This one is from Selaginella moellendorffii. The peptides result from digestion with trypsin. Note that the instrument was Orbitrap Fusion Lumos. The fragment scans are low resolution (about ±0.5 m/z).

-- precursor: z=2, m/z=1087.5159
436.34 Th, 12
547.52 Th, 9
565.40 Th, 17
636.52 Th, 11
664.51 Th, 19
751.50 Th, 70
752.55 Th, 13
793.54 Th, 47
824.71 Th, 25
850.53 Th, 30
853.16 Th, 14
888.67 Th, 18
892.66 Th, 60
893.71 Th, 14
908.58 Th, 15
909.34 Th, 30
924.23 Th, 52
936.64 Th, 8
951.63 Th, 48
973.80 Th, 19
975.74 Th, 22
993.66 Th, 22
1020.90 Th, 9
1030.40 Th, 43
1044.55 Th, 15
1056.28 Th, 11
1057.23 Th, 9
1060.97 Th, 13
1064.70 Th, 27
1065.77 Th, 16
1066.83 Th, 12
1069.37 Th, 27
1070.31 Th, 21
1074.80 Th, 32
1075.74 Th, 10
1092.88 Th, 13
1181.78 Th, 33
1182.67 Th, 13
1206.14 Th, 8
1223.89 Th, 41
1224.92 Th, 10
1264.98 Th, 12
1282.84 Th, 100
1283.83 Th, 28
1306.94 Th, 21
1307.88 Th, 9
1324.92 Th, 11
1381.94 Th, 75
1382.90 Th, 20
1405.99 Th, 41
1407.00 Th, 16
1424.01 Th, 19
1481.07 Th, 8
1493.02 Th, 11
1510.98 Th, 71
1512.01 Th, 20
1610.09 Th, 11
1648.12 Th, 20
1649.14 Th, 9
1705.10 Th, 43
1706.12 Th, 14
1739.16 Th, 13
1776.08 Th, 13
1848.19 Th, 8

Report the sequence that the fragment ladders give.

The precursor at m/z 1087.5159, charge 2+, has a neutral mass of 2173.017 Da.

Series: y; read from: C-terminus; start: water plus a proton (19.018):
y? 436.34: +417.32 = an unassigned stretch
y? 565.40: +129.06 = E
y? 751.50: +186.10 = perhaps W, or A + D, or E + G, or S + V (order unknown)
y? 850.53: +99.03 = V
y? 951.63: +101.10 = T
y? 1181.78: +230.15 = perhaps D + D, or E + T, or M + V (order unknown)
y? 1282.84: +101.06 = T
y? 1381.94: +99.10 = V
y? 1510.98: +129.04 = E
y? 1648.12: +137.14 = H
y? 1705.10: +56.98 = G
y? 1776.08: +70.98 = A
Gap between the last y ion and the whole peptide (MH+): 397.94 = an unassigned stretch

b ladder as read from the N-terminus, with a proton (1.007) as the base:
b? 664.51: +663.50 = an unassigned stretch
b? 793.54: +129.03 = E
b? 892.66: +99.12 = V
b? 993.66: +101.00 = T
b? 1092.88: +99.22 = V
b? 1223.89: +131.01 = M
b? 1324.92: +101.03 = T
b? 1424.01: +99.09 = V
b? 1481.07: +57.06 = G
b? 1610.09: +129.02 = E
b? 1739.16: +129.07 = E
What is left from the last b ion to MH+ less water: 416.85 = an unassigned stretch

Sequence with mass gaps: {397.94}AGHEVTVMTVGEE{417.32}.

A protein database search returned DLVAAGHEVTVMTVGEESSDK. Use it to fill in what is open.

397.94 Da is DLVA, whose residues add up to 398.217.
417.32 Da is SSDK, whose residues add up to 417.186.
Its calculated mass is 2173.021 Da, and the precursor gives 2173.017.

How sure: 99%
Ion assignments:
y4	436.34
y5	565.40
a7	636.52
b7	664.51
y7	751.50
y7 isotope	752.55
b8	793.54
y15²⁺	824.71
y8	850.53
y16²⁺	853.16
y17²⁺	888.67
b9	892.66
b9 isotope	893.71
y18²⁺	924.23
y9	951.63
y19²⁺	973.80
b10-H2O	975.74
b10	993.66
y20²⁺	1030.40
y10-H2O or a11	1064.70
b11-H2O	1074.80
b11-H2O isotope	1075.74
b11	1092.88
y11	1181.78
y11 isotope	1182.67
b12	1223.89
b12 isotope	1224.92
y12	1282.84
y12 isotope	1283.83
b13-H2O	1306.94
b13-H2O isotope	1307.88
b13	1324.92
y13	1381.94
y13 isotope	1382.90
b14-H2O	1405.99
b14-H2O isotope	1407.00
b14	1424.01
b15	1481.07
y14	1510.98
y14 isotope	1512.01
b16	1610.09
y15	1648.12
y15 isotope	1649.14
y16	1705.10
y16 isotope	1706.12
b17	1739.16
y17	1776.08